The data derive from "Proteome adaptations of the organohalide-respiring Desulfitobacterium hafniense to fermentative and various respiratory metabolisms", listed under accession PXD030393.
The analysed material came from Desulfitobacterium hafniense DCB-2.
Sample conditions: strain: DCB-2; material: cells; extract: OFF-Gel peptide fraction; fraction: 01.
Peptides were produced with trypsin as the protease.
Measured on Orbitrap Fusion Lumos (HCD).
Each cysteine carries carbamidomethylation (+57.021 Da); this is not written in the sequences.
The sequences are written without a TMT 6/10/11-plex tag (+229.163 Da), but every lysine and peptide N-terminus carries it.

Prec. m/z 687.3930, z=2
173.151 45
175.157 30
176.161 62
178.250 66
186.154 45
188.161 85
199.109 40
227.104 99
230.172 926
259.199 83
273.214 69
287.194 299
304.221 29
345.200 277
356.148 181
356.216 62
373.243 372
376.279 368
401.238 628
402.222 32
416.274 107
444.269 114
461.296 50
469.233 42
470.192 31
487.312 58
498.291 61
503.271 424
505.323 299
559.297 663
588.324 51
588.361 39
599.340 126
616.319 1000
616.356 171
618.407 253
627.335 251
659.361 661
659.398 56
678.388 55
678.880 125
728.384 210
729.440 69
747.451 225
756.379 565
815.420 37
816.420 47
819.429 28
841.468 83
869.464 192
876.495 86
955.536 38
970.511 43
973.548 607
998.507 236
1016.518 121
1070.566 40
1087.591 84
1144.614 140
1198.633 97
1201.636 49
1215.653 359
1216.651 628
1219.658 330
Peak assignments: 230.17 is intact tag, 259.20 is a1, 287.19 is b1, 356.15 is int PEE, 373.24 is a2, 376.28 is y1, 401.24 is b2, 469.23 is int PEEI, 470.19 is int NPEE, 487.31 is y2-H2O, 498.29 is b3, 505.32 is y2, 599.34 is a4, 618.41 is y3, 627.34 is b4, 678.39 is p-H2O²⁺, 678.88 is p-NH3²⁺, 728.38 is a5, 729.44 is y4-H2O, 747.45 is y4, 756.38 is b5, 841.47 is a6, 869.46 is b6, 876.50 is y5, 955.54 is y6-H2O, 970.51 is a7, 973.55 is y6, 998.51 is b7, 1070.57 is y7-NH3, 1087.59 is y7
Sequence: GNPEEIEK
Match confidence: 99%
Modifications: only the fixed ones | Formula: C54[13C]8H102N12[15N]2O20 | Monoisotopic mass: 1372.7604 Da | Explained intensity: 52% | Backbone bonds with an ion: 7 of 7 | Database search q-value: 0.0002 | Order not shown by the fragments: none